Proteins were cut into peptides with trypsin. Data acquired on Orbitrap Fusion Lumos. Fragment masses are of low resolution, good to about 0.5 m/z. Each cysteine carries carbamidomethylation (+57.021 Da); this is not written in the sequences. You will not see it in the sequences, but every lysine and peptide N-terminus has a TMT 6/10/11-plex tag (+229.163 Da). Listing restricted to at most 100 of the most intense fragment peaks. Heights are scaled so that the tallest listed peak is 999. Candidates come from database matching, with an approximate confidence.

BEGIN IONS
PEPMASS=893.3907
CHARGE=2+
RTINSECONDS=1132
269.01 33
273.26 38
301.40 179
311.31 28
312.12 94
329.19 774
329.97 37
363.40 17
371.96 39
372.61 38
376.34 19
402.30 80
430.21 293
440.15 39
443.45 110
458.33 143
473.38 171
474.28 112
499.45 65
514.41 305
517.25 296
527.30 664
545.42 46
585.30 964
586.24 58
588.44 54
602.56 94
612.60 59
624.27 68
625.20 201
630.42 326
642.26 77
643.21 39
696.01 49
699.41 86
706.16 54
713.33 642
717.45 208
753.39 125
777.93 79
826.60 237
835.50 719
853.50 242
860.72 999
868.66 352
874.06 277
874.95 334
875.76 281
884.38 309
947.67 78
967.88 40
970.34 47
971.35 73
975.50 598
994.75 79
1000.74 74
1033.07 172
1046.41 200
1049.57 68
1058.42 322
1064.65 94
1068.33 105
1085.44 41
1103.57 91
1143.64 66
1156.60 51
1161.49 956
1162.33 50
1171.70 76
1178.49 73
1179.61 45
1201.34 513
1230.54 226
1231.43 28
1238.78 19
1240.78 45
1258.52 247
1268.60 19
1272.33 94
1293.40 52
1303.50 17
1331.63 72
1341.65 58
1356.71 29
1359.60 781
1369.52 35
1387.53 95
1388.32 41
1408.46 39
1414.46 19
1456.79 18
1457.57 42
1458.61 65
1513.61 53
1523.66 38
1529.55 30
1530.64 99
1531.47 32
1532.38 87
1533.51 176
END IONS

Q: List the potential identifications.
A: AESISEEADS[+79.9663]EPGR (confident)

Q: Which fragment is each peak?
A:
273.26,a1
301.40,b1
312.12,y3-NH3
329.19,y3
402.30,a2
430.21,b2
440.15,y4-H2O
458.33,y4
517.25,b3
527.30,y5-H3PO4
625.20,y5
630.42,b4
642.26,y6-H3PO4
643.21,y6-H3PO4 isotope
699.41,b5-H2O
713.33,y7-H3PO4
717.45,b5
884.38,parent-H2O 2+
971.35,y9-H3PO4
975.50,b7
1046.41,b8
1058.42,y10-H3PO4
1143.64,b9-H2O
1161.49,b9
1162.33,b9 isotope
1230.54,b10-H3PO4
1231.43,b10-H3PO4 isotope
1258.52,y12-H3PO4
1359.60,b11-H3PO4
1387.53,y13-H3PO4
1456.79,b12-H3PO4
1457.57,b11
1513.61,b13-H3PO4